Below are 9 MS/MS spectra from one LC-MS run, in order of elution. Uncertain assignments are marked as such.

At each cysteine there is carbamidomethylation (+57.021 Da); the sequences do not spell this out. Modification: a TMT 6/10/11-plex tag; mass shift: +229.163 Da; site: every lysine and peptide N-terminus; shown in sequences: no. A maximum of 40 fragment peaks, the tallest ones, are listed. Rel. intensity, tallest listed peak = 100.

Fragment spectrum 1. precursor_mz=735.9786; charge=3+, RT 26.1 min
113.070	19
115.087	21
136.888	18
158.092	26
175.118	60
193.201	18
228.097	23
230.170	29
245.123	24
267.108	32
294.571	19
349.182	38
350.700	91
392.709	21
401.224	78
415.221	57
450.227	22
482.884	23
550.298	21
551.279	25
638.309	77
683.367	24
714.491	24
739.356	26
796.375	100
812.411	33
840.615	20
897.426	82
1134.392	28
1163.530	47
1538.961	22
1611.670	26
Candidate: SRTGS(+79.97)ESS(+79.97)QTGTSTTSSR
Reliability: tentative
Competing matches: SRTGS(+79.97)ES(+79.97)SQTGTSTTSSR - speculative; S(+79.97)RTGSESS(+79.97)QTGTSTTSSR - speculative; S(+79.97)RTGSES(+79.97)SQTGTSTTSSR - speculative
The fragments leave the site open.
From protein: Eukaryotic translation initiation factor 4B (EIF4B, P23588)
Observed mass: 2204.914 Da
Peak identities under the best match: {"y1-NH3": 158.092, "y1": 175.118, "tag ion": 230.170, "y2-NH3": 245.123, "y3": 349.182, "b5-H3PO4++": 350.700, "b6-H3PO4++": 415.221, "y4": 450.227, "y5": 551.279, "y6": 638.309, "y7": 739.356, "y8": 796.375, "y9": 897.426}

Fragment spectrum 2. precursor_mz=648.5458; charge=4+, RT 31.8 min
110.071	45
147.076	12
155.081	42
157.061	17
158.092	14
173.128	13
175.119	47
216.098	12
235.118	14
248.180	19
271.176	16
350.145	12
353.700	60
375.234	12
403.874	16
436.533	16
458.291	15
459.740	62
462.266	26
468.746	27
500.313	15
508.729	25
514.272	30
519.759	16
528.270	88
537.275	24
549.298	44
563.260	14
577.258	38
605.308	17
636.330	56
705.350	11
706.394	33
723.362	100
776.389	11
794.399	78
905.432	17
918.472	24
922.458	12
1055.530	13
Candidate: NRHS(+79.97)PDHPGMGSSQASSSSSLR
Reliability: firm
Bond coverage: 12 of 21
From protein: Mediator of RNA polymerase II transcription subunit 19 (MED19, A0JLT2)
Observed mass: 2590.154 Da
Peak identities: {"H immonium": 110.071, "int. PG": 155.081, "y1-NH3": 158.092, "y1": 175.119, "int. SQ": 216.098, "int. HP": 235.118, "y2-NH3": 271.176, "int. PDH": 350.145, "b4-H3PO4++": 353.700, "y3": 375.234, "b9+++": 436.533, "b6-H3PO4++": 459.740, "y4": 462.266, "b2": 500.313, "b6++": 508.729, "b7-H3PO4++": 528.270, "y5": 549.298, "b7++": 577.258, "b9-H3PO4++": 605.308, "y6": 636.330, "y7-H2O": 705.350, "b4-H3PO4": 706.394, "y7": 723.362, "y8-H2O": 776.389, "y8": 794.399, "y9-NH3": 905.432, "b6-H3PO4": 918.472, "y9": 922.458, "b7-H3PO4": 1055.530}

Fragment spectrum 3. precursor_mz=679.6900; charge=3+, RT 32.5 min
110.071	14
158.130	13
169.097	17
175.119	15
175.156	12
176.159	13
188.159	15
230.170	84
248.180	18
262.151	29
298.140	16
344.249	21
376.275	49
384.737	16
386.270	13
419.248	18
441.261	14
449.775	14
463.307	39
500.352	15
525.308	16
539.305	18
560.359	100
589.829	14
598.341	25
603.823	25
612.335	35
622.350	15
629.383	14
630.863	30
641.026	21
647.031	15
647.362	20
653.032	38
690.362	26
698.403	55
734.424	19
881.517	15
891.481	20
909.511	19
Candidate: RRPESAPAESS(+79.97)PSK
Reliability: fair
Competing matches: RRPES(+79.97)APAESSPSK - speculative; RRPESAPAES(+79.97)SPSK - speculative
The fragments leave the site open.
From protein: Son of sevenless homolog 1 (SOS1, Q07889)
Observed mass: 2036.048 Da
Peak identities under the best match: {"tag ion": 230.170, "int. PAE": 298.140, "y1": 376.275, "b4++": 384.737, "b1": 386.270, "b5-H2O++": 419.248, "y2": 463.307, "b8-NH3++": 539.305, "y3": 560.359, "b9-NH3++": 603.823, "b9++": 612.335, "y4-H3PO4": 629.383, "precursor-H3PO4+++": 647.031, "precursor-H3PO4+++ M+1": 647.362, "b11-H3PO4++": 690.362, "b6-NH3": 909.511}

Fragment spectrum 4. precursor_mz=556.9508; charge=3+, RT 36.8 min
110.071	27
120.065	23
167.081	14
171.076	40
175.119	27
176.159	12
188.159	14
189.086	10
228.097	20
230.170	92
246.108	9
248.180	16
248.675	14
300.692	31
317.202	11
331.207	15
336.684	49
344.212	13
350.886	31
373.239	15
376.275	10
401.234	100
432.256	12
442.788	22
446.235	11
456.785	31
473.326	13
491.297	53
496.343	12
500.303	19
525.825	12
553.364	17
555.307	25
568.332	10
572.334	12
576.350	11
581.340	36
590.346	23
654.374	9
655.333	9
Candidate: GGGPGKS(+79.97)PTQGST
Reliability: good
Bond coverage: 5 of 12
From protein: Mitotic-spindle organizing protein 2A (MZT2A, Q6P582)
Observed mass: 1667.831 Da
Peak identities: {"y1": 120.065, "y2-H2O": 189.086, "tag ion": 230.170, "y3-H2O": 246.108, "b2": 344.212, "a3": 373.239, "b3": 401.234, "b6++": 456.785, "b7-H3PO4++": 491.297, "b5": 555.307, "b9-H3PO4++": 590.346, "b10-H3PO4++": 654.374}

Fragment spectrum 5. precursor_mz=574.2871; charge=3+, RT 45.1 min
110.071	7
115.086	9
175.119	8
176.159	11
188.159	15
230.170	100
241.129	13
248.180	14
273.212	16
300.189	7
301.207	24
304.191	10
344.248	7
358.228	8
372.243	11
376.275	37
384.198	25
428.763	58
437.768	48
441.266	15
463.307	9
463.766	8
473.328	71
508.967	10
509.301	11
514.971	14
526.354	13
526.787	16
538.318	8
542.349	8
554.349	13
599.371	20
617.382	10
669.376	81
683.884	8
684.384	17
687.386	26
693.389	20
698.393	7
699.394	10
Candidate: AAS(+79.97)LDTRGS(+79.97)PK
Reliability: good
Bond coverage: 4 of 10
From protein: Voltage-dependent calcium channel beta subunit-associated regulatory protein (CBARP, Q8N350)
Observed mass: 1719.839 Da
Peak identities: {"tag ion": 230.170, "a1": 273.212, "y4-H3PO4++": 300.189, "b1": 301.207, "a2": 344.248, "b2": 372.243, "y1": 376.275, "y6-H3PO4++": 428.763, "b3-H3PO4": 441.266, "b7-H3PO4++": 463.766, "y2": 473.328, "y3-H3PO4": 542.349, "b4-H3PO4": 554.349, "y4-H3PO4": 599.371, "b5-H3PO4": 669.376}

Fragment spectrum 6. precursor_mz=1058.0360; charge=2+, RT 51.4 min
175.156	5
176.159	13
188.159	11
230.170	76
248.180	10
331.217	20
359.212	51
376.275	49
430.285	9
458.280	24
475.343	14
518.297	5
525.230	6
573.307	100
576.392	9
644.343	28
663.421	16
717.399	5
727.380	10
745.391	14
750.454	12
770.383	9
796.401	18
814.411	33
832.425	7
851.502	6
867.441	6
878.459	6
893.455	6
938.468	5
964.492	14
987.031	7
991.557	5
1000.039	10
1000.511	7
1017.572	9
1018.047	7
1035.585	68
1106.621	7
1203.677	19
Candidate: EVDATS(+79.97)PAPSTSSTVK
Reliability: firm
Bond coverage: 14 of 15
From protein: Gamma-interferon-inducible protein 16 (IFI16, Q16666)
Observed mass: 2114.057 Da
Peak identities: {"tag ion": 230.170, "a1": 331.217, "b1": 359.212, "y1": 376.275, "a2": 430.285, "b2": 458.280, "y2": 475.343, "y8++": 518.297, "b3": 573.307, "y3": 576.392, "b4": 644.343, "y4": 663.421, "a5": 717.399, "b5-H2O": 727.380, "b5": 745.391, "y5": 750.454, "b6-H3PO4": 814.411, "y6": 851.502, "y8-H2O": 1017.572, "y8": 1035.585, "y9": 1106.621, "y10": 1203.677}

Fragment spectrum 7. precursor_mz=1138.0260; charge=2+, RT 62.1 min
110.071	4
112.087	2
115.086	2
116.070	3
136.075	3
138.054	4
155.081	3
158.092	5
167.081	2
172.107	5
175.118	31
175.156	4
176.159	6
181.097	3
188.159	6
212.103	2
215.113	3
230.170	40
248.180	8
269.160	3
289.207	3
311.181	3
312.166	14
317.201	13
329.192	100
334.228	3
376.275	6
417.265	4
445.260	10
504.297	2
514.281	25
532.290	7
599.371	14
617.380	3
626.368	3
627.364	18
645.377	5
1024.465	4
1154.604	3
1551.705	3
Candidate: SQSLPNS(+79.97)LDYTQTSDPGR
Reliability: good
Bond coverage: 7 of 17
From protein: Regulator of microtubule dynamics protein 3 (RMDN3, Q96TC7)
Observed mass: 2274.037 Da
Peak identities: {"R-NH3 immonium": 112.087, "Y immonium": 136.075, "int. PG": 155.081, "y1-NH3": 158.092, "y1": 175.118, "int. PN": 212.103, "y2-NH3": 215.113, "tag ion": 230.170, "a1": 289.207, "y3-H2O": 311.181, "y3-NH3": 312.166, "b1": 317.201, "y3": 329.192, "a2": 417.265, "b2": 445.260, "a3": 504.297, "b3-H2O": 514.281, "b3": 532.290, "a4": 617.380, "b4-H2O": 627.364, "b4": 645.377, "y9": 1024.465}

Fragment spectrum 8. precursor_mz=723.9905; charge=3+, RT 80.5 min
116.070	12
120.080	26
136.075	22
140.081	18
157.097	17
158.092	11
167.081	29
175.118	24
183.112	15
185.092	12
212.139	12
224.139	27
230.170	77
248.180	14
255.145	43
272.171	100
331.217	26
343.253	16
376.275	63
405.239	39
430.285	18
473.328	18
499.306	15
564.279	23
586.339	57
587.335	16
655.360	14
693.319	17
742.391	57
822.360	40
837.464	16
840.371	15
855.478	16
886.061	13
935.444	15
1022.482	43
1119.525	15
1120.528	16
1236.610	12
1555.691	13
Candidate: TVS(+79.97)SSS(+79.97)LPSLEEYEPR
Reliability: tentative
Competing matches: TVS(+79.97)SS(+79.97)SLPSLEEYEPR - speculative; TVSS(+79.97)SS(+79.97)LPSLEEYEPR - speculative; TVSS(+79.97)S(+79.97)SLPSLEEYEPR - speculative
The fragments leave the site open.
From protein: Probable helicase with zinc finger domain (HELZ, P42694)
Observed mass: 2168.950 Da
Peak identities under the best match: {"Y immonium": 136.075, "int. PS-CO": 157.097, "y1-NH3": 158.092, "int. PS-H2O": 167.081, "y1": 175.118, "int. PS": 185.092, "tag ion": 230.170, "y2-NH3": 255.145, "y2": 272.171, "b1": 331.217, "b2": 430.285, "b3-H3PO4": 499.306, "y4": 564.279, "b4-H3PO4": 586.339, "y5": 693.319, "y6": 822.360, "b6-H3PO4": 840.371, "y7": 935.444, "y8": 1022.482, "y9": 1119.525, "y9 M+1": 1120.528}

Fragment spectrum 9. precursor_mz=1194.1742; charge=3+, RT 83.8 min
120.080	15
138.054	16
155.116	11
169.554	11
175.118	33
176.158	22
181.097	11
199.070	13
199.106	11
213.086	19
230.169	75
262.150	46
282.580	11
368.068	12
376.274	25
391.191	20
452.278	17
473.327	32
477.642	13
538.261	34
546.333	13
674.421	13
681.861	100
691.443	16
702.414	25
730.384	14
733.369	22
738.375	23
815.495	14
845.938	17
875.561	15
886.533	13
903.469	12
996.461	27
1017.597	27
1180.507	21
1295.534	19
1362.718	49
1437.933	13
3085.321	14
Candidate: RYGLLANTEDPTEM(+15.99)AS(+79.97)LDS(+79.97)DEETVFESR
Reliability: tentative
Competing matches: RYGLLANTEDPT(+79.97)EM(+15.99)ASLDS(+79.97)DEETVFESR - speculative
The fragments leave the site open.
From protein: Protein FAM174C (FAM174C, Q9BVV8)
Observed mass: 3579.501 Da
Peak identities under the best match: {"F immonium": 120.080, "y1": 175.118, "int. PT-H2O": 181.097, "int. PT": 199.106, "int. DP": 213.086, "tag ion": 230.169, "y2": 262.150, "y3": 391.191, "b6++": 452.278, "y4": 538.261, "b10++": 681.861, "b4-NH3": 702.414, "b11++": 730.384, "y6": 738.375, "b5-NH3": 815.495, "b6-NH3": 886.533, "y8": 996.461, "b7": 1017.597, "y10-H3PO4": 1180.507, "y11-H3PO4": 1295.534, "b10": 1362.718}

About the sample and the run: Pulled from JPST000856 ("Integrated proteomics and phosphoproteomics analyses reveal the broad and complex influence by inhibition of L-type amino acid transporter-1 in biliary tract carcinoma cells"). The sample was taken from Homo sapiens. Experimental condition: strain: KKU-213; material: biliary tract cancer cells; extract: IMAC phosphopeptide enrichment. The enzyme used for digestion was trypsin. Acquisition instrument: Q Exactive.